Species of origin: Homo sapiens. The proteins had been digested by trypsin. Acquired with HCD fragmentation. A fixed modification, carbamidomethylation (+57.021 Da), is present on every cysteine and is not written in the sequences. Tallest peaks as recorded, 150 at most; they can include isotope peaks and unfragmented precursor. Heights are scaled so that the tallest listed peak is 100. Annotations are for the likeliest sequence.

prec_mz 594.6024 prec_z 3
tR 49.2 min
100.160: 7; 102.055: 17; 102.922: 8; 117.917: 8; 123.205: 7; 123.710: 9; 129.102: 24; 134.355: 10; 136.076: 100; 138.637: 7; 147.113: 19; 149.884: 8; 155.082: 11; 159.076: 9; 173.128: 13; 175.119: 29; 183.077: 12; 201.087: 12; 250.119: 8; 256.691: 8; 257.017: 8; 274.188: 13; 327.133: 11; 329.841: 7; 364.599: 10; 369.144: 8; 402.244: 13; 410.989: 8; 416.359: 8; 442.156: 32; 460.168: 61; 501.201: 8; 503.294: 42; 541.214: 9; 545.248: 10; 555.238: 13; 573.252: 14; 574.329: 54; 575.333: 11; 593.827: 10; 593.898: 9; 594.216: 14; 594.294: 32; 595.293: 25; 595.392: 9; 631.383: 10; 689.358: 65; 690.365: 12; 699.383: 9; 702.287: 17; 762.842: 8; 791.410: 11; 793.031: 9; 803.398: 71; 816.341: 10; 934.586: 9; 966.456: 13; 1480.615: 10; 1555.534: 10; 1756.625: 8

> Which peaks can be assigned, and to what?
y1 +R 175.119, y2 +V 274.188, y3 +Q 402.244, y4 +T 503.294, y5 +A 574.329, y6 +D 689.358, y7 +N 803.398, y8 +Y 966.456, b2 +[+42.0106]-TG 201.087, b5 +SGD 460.168, b6 +I 573.252, b7 +E 702.287, b8 +N 816.341, b2-18 183.077, b4-18 327.133, b5-18 442.156, b6-18 555.238, imm E 102.055, imm Y 136.076, y5 iso1 575.333, y6 iso1 690.365

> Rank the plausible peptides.
- [+42.0106]-TGSGDIENYNDATQVR - firm